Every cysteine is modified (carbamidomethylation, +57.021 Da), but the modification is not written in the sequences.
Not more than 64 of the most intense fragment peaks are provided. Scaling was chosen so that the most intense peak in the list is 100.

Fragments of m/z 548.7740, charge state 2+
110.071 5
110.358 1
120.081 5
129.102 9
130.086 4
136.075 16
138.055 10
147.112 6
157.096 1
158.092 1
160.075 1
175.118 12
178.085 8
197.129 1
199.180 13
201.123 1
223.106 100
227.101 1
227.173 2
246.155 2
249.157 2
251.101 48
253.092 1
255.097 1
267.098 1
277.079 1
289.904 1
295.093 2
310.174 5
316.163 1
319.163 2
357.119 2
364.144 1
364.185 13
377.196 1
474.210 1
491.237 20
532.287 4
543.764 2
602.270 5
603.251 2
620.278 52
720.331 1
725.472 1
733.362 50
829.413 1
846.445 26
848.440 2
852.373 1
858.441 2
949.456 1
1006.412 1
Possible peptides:
1) SYLIENMAR, 99%
Modifications: none; Molecular formula: C47H77N13O15S; Theoretical neutral mass: 1095.5383 Da; Explained intensity: 80%; Protein match: Small ribosomal subunit protein uS2m (MRPS2, Q9Y399); Organism: Homo sapiens; Neutral mass: 1095.533 Da; Stretches of unproven order: S1-Y2
Labelled peaks: 136.075 -> Imm-Y; 158.092 -> y1-NH3; 175.118 -> y1; 199.180 -> internal LI-CO; 223.106 -> a2; 227.173 -> internal LI; 246.155 -> y2; 251.101 -> b2; 364.185 -> b3; 377.196 -> y3; 474.210 -> y4-NH3; 491.237 -> y4; 602.270 -> y5-H2O; 603.251 -> y5-NH3; 620.278 -> y5; 733.362 -> y6; 829.413 -> y7-NH3; 846.445 -> y7

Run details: The origin of the sample is Homo sapiens. The fragmentation method was HCD.